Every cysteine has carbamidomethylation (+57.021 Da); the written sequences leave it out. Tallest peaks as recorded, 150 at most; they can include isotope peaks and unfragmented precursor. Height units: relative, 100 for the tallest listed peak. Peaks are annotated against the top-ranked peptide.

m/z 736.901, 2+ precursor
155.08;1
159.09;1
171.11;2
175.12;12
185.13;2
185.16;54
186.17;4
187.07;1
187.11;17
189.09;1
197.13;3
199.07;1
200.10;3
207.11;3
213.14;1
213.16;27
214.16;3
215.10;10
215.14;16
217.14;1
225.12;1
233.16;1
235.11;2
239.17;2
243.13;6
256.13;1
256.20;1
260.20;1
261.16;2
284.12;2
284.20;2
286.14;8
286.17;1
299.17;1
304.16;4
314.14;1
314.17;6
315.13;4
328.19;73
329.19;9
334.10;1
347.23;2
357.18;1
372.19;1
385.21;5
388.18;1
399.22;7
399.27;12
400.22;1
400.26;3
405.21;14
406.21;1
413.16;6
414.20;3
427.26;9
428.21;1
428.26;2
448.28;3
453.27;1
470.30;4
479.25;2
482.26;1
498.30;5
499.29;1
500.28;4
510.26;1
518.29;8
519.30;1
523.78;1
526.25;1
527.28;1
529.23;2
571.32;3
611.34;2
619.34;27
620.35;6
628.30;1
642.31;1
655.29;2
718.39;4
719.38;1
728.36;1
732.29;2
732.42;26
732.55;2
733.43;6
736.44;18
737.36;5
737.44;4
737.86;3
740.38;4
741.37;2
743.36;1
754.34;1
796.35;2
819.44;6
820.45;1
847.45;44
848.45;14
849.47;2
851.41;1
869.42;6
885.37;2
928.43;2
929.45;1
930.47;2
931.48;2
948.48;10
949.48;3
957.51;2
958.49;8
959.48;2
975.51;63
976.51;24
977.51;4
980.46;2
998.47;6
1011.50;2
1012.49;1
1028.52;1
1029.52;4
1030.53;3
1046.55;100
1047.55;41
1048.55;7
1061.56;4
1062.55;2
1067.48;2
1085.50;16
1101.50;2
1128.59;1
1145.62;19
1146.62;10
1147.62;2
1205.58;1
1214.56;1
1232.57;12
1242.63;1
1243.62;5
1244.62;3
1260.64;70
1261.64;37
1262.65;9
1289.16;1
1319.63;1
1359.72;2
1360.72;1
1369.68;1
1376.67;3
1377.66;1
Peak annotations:
175.12 y1
304.16 y2
405.21 y3
518.29 y4
619.34 y5
732.42 y6
847.45 y7
975.51 y8
1046.55 y9
523.78 y9^2
1145.62 y10
1260.64 y11
1359.72 y12
213.16 b2
328.19 b3
427.26 b4
498.30 b5
741.37 b7
388.18 y3-NH3
500.28 y4-H2O
958.49 y8-NH3
479.25 y8-H2O^2
1029.52 y9-NH3
1128.59 y10-NH3
1242.63 y11-H2O
1243.62 y11-NH3
185.16 a2
470.30 a5
171.11 int(VA)
187.11 int(VD-CO)
197.13 int(IT-H2O)
200.10 int(AQ)
215.10 int(VD)
215.14 int(IT)
286.14 int(DVA)
299.17 int(VAQ)
314.17 int(VDV)
315.13 int(AQD)
357.18 int(QDI)
385.21 int(VDVA)
414.20 int(DVAQ)
186.17 a2 iso1
214.16 b2 iso1
329.19 b3 iso1
406.21 y3 iso1
428.26 b4 iso1
519.30 y4 iso1
620.35 y5 iso1
733.43 y6 iso1
848.45 y7 iso1
976.51 y8 iso1
977.51 y8 iso2
1030.53 y9-NH3 iso1
1047.55 y9 iso1
1048.55 y9 iso2
1146.62 y10 iso1
1147.62 y10 iso2
1244.62 y11-NH3 iso1
1261.64 y11 iso1
1262.65 y11 iso2
1360.72 y12 iso1
Ranked matches:
1) LVDVAQDITITER, very high
Monoisotopic mass: 1471.7882 Da
Cleavages seen: 12 of 12
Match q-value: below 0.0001
From protein: DNA-directed RNA polymerase subunit beta' (rpoC, O67763)
Species: Aquifex aeolicus
Measured neutral mass: 1471.787 Da

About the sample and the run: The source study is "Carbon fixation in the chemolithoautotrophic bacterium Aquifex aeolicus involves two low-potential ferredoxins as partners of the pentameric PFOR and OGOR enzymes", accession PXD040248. Sampled organism(s): Aquifex aeolicus. Conditions of this sample: strain: VF5; material: cells; medium: SME mineral medium with thiosulfate under H2/CO2; time: late exponential phase; extract: total protein extract (5% SDS), S-Trap digestion. Cleaved with trypsin. The peptide ions were fragmented by HCD; the mass spectrometer was Q Exactive.